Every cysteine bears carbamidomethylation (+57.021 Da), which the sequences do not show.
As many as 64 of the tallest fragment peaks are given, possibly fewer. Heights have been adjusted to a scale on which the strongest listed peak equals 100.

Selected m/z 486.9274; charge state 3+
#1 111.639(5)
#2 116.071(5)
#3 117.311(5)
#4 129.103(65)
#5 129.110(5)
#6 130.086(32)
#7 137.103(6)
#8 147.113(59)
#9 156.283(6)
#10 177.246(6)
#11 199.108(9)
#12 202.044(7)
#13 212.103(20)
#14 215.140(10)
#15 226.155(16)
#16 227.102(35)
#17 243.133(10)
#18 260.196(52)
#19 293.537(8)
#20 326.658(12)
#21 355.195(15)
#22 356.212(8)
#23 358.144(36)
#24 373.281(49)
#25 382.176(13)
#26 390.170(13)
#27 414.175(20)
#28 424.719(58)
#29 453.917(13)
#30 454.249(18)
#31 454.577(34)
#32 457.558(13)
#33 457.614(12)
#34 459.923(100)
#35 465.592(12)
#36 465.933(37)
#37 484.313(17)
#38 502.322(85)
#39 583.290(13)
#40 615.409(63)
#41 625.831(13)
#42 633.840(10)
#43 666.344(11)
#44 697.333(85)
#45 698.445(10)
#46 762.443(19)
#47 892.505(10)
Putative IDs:
1) KPEMPNM[Oxidation]LEILK, probability 0.98
Mods: oxidation on M7 | Chemical formula: C64H111N15O19S2 | Theoretical neutral mass: 1457.7622 Da | Mass error: -1.3 ppm | Matched intensity: 64% | Source protein: Mitochondrial fission regulator 1 (MTFR1, Q15390) | Protein positions: 232-243 | Protein's organism: Homo sapiens | Neutral mass: 1457.760 Da | Order not shown by the fragments: K1-P2, M4-P5
Annotated peaks: 129.10: y1-H2O; 130.09: y1-NH3; 147.11: y1; 199.11: internal PE-CO; 212.10: internal PN; 215.14: internal LE-CO; 226.16: b2; 227.10: internal PE; 243.13: internal LE; 260.20: y2; 355.20: b3; 358.14: internal PEM; 373.28: y3; 390.17: internal M[Oxidation]LE; 414.18: b7-NH3 2+; 465.59: precursor-CH4SO 3+; 484.31: y4-H2O; 502.32: y4; 583.29: b5; 615.41: y5; 697.33: b6; 698.45: y6-CH4SO; 762.44: y6

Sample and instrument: Organism(s): Homo sapiens. The peptides result from digestion with trypsin. Ions fragmented via HCD.